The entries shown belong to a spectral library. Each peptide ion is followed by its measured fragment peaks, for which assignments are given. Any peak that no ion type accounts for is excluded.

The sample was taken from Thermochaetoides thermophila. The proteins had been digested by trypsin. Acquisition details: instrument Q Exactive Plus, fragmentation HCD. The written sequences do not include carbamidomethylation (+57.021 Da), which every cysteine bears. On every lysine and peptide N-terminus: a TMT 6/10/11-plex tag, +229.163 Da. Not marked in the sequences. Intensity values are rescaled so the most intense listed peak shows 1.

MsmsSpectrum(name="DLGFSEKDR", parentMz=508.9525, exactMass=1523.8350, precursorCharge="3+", peak_list=[(112.0867,0.056,"imm R-NH3"),(120.0806,0.253,"imm F"),(158.0922,0.074,"y1-NH3"),(175.1188,0.857,"y1"),(230.1698,0.470,"whole tag"),(324.2057,0.159,"y3 2+"),(345.1964,0.276,"b1"),(432.2426,0.059,"y5 2+"),(458.2819,0.076,"b2"),(473.2901,0.067,"internal-KD"),(502.9454,0.190,"p-H2O 3+"),(515.3015,0.423,"b3"),(534.2851,0.090,"y7 2+"),(590.8290,0.445,"y8 2+"),(618.3552,0.104,"b7 2+"),(630.3818,0.075,"y3-NH3"),(634.3772,0.082,"a4"),(662.3705,0.217,"b4"),(675.8676,1.000,"b8 2+"),(731.3895,0.052,"b5-H2O"),(749.3998,0.109,"b5"),(759.4190,0.066,"y4-NH3"),(846.4520,0.076,"y5-NH3"),(878.4460,0.098,"b6")])
Certainty: secure

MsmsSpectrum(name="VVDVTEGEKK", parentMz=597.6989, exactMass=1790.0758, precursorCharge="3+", peak_list=[(230.1695,1.000,"whole tag"),(301.2429,0.223,"a1"),(329.2375,0.461,"b1"),(367.2693,0.192,"y2 2+"),(376.2746,0.425,"y1"),(428.3055,0.215,"b2"),(460.3011,0.488,"y4 2+"),(524.8231,0.089,"y5 2+"),(543.3334,0.668,"b3"),(575.3453,0.166,"y6 2+"),(591.6965,0.282,"p-H2O 3+"),(624.8801,0.766,"y7 2+"),(642.4001,0.105,"b4"),(682.3938,0.394,"y8 2+"),(708.4089,0.105,"b9 2+"),(731.9282,0.850,"y9 2+"),(743.4526,0.088,"b5"),(872.4932,0.175,"b6"),(1058.5586,0.113,"b8"),(1149.6833,0.083,"y6")])
Certainty: secure

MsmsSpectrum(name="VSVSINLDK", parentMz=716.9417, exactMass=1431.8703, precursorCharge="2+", peak_list=[(230.1695,1.000,"whole tag"),(301.2426,0.248,"a1"),(329.2375,0.323,"b1"),(376.2744,0.894,"y1"),(416.2692,0.253,"b2"),(487.3445,0.089,"a3"),(491.3009,0.139,"y2"),(497.3287,0.049,"b3-H2O"),(515.3381,0.231,"b3"),(602.3704,0.305,"b4"),(604.3865,0.105,"y3"),(697.4398,0.058,"b5-H2O"),(701.4032,0.050,"y4-NH3"),(707.9376,0.165,"p-H2O 2+"),(708.4325,0.230,"p-NH3 2+"),(829.4979,0.178,"b6"),(831.5129,0.133,"y5"),(918.5437,0.316,"y6"),(942.5822,0.105,"b7"),(1017.6110,0.137,"y7"),(1057.6073,0.492,"b8"),(1104.6432,0.513,"y8")])
Certainty: secure

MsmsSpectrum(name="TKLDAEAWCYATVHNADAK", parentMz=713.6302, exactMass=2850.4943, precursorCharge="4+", peak_list=[(110.0710,0.651,"imm H"),(136.0753,0.337,"imm Y"),(159.0913,0.161,"imm W"),(230.1695,0.435,"whole tag"),(252.1083,0.140,"internal-HN"),(376.2744,0.472,"y1"),(442.7416,0.584,"y6 2+"),(447.3118,0.544,"y2"),(458.7957,0.595,"b4 2+"),(558.8362,0.277,"b6 2+"),(562.3393,0.394,"y3"),(594.3542,0.581,"b7 2+"),(633.3754,0.583,"y4"),(687.3945,0.414,"b8 2+"),(702.3643,0.124,"b14 3+"),(709.3743,0.323,"p-NH3 4+"),(709.6241,0.351,"p-NH3 4+ 13C"),(730.3964,0.118,"y5-NH3"),(740.3779,0.155,"b15 3+"),(747.4186,1.000,"y5"),(767.4094,0.849,"b9 2+"),(848.9405,0.424,"b10 2+"),(884.4690,0.987,"y6"),(925.9779,0.710,"b12-H2O 2+"),(934.9839,0.324,"b12 2+"),(975.5109,0.153,"b13-H2O 2+"),(984.5247,0.121,"b13 2+")])
Certainty: secure

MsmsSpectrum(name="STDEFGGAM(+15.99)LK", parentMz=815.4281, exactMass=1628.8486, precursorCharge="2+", peak_list=[(230.1694,0.086,"whole tag"),(317.2010,0.021,"b1"),(376.2744,0.053,"y1"),(418.2477,0.014,"b2"),(489.3584,0.020,"y2"),(533.2751,0.082,"b3"),(572.3951,0.022,"y3-CH4SO"),(634.3239,0.012,"a4"),(662.3179,0.047,"b4"),(700.4530,0.014,"y5-CH4SO"),(757.4750,0.031,"y6-CH4SO"),(781.3890,0.026,"a5"),(783.4302,1.000,"p-CH4SO 2+"),(806.4233,0.027,"p-H2O 2+"),(809.3862,0.025,"b5"),(821.4725,0.013,"y6"),(866.4100,0.018,"b6"),(904.5463,0.022,"y7-CH4SO"),(923.4215,0.015,"b7"),(966.4715,0.012,"a8"),(994.4659,0.034,"b8"),(1033.5847,0.036,"y8-CH4SO"),(1077.5011,0.020,"b9-CH4SO"),(1097.5818,0.021,"y8"),(1141.5048,0.011,"b9"),(1148.6113,0.010,"y9-CH4SO"),(1249.6581,0.015,"y10-CH4SO")])
Certainty: secure